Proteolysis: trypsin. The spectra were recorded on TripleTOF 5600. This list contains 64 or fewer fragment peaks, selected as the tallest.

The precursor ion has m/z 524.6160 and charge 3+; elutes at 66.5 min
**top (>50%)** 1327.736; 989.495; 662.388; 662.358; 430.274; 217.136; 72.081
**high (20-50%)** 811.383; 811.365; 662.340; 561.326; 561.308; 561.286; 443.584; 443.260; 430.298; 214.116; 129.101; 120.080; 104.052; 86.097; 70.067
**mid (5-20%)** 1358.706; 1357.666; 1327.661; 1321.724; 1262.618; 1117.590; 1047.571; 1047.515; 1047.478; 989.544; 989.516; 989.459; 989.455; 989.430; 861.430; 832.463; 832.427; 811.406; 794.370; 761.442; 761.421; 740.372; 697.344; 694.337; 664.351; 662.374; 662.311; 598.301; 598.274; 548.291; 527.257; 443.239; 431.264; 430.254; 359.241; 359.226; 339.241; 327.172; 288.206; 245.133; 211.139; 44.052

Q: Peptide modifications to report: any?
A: No.

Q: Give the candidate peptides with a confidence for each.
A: {"VNPTQAEAVTMAALR": "very high, 99%"}

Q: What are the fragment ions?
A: y2 at 288.21, y3 at 359.24, y4 at 430.27, y5 at 561.33, y6 at 662.36, y7 at 761.44, y8 at 832.46, y13 at 1358.71, b2 at 214.12, b7 at 740.37, b8 at 811.41, b8-NH3 at 794.37, int(PTQ) at 327.17, imm. P at 70.07, imm. V at 72.08, imm. L/I at 86.10, imm. M at 104.05

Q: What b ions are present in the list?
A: b2, b7 and b8.

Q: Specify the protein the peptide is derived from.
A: Fumarate hydratase class II (fumC, A5VLQ2, Limosilactobacillus reuteri), residues 321 to 335.

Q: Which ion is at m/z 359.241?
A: That's y3 at m/z 359.241, in other words the last 3 residues (ALR), charge 1+.

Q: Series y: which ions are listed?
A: y2, y3, y4, y5, y6, y7, y8 and y13.